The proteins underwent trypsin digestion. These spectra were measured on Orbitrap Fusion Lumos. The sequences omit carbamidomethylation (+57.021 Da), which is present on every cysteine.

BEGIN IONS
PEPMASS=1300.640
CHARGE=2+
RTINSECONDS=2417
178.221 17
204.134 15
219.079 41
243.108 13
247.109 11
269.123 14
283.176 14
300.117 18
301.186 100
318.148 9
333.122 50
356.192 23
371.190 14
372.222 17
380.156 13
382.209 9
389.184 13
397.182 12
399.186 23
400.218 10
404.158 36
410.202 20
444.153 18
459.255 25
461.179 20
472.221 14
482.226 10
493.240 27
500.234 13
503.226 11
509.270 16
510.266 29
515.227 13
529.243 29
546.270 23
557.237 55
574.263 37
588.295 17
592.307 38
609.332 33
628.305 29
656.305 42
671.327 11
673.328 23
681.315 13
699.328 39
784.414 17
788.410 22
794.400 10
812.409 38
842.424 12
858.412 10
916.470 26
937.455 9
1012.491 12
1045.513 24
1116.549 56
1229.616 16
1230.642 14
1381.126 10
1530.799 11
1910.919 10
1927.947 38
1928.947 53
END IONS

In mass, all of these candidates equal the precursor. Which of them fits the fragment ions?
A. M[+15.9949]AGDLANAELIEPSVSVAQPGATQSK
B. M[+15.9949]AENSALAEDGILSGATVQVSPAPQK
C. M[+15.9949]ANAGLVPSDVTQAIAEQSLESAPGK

It's C: M[+15.9949]ANAGLVPSDVTQAIAEQSLESAPGK.

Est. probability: 99%
Assigned peaks: 301.186 = y3, 1116.549 = y11, 557.237 = b6-17, 1928.947 = y19 iso1, 333.122 = b3, 656.305 = b7-17, 219.079 = b2, 1927.947 = y19, 574.263 = b6, 404.158 = b4, 609.332 = b7-64, 510.266 = b6-64, 916.470 = y9, 459.255 = y5, 1045.513 = y10, 673.328 = b7, 546.270 = a6, 399.186 = int(VPSD), 356.192 = int(NAGL), 788.410 = y8, 461.179 = b5, 300.117 = int(PSD), 444.153 = b5-17, 372.222 = y4, 588.295 = y6, 204.134 = y2, 283.176 = y3-18, 269.123 = b3-64, 500.234 = int(PSDVT), 243.108 = int(NAG), 397.182 = b5-64, 400.218 = int(VTQA), 1910.919 = y19-17